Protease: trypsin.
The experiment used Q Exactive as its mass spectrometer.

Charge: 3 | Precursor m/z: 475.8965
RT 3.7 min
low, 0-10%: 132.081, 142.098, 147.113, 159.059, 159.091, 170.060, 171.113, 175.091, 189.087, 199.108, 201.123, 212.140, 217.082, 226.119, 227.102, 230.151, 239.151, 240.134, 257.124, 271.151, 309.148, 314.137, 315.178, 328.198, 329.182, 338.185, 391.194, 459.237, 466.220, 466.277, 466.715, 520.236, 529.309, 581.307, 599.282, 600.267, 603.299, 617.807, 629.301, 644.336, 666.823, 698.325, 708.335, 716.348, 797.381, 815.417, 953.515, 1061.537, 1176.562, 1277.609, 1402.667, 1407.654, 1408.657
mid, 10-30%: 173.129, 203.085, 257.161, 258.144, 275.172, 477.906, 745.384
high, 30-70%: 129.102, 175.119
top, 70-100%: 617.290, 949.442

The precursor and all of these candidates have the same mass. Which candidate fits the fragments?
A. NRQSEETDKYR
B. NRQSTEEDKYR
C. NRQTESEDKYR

C, sequence NRQTESEDKYR. b and y ions that find a matching peak: 5 for A, 5 for B and 7 for C.

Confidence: almost certain, 99%
Identified fragments: {"175.119": "y1", "797.381": "y6", "581.307": "y4", "629.301": "b5", "466.277": "y3", "338.185": "y2", "271.151": "b2", "698.325": "b6-H2O"}